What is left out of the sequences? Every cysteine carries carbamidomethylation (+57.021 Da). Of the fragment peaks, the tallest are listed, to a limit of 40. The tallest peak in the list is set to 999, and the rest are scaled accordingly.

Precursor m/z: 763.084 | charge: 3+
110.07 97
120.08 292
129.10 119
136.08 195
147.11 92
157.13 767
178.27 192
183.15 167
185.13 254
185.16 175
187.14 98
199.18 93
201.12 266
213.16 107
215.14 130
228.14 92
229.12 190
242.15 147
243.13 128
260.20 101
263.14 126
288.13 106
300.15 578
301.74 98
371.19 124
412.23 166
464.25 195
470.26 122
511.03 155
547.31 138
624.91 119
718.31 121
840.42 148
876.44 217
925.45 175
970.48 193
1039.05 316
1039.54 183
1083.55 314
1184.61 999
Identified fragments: 147.11 is y1+ +K, 260.20 is y2+ +L, 547.31 is y5+ +ASE, 970.48 is y8+ +FEF, 1184.61 is y10+ +TL, 185.13 is b2+ +AI, 300.15 is b3+ +D, 129.10 is y1-H2O+, 157.13 is a2+, 185.16 is internal IV-CO, 187.14 is internal TL-CO, 201.12 is internal VT, 213.16 is internal IV, 215.14 is internal TL, 229.12 is internal ID, 242.15 is internal LAG, 243.13 is internal EL, 110.07 is imm(H), 120.08 is imm(F)
Best hit: AIDLAGIVNHVTLFEFASELK
Match confidence: very likely
Modified residues: none
Elemental formula: C106H167N25O31
Theoretical neutral mass: 2286.2260 Da
Matched intensity: 59%
Cleavages seen: 7 of 20
Precursor neutral mass: 2286.230 Da

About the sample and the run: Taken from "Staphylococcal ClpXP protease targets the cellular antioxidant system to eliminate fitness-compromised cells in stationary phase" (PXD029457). This sample is of Staphylococcus aureus origin. The study asks how Staphylococcus aureus maintains population fitness in stationary phase after growth with excess glucose, proposing that acetate-induced protein damage triggers ClpXP-dependent cell death by degrading antioxidant capacity. Proteomes of a clpP mutant and wild type were compared in stationary phase, with three biological replicates per group. Proteolytic enzyme: trypsin. What were the spectra measured on? Orbitrap Fusion Lumos.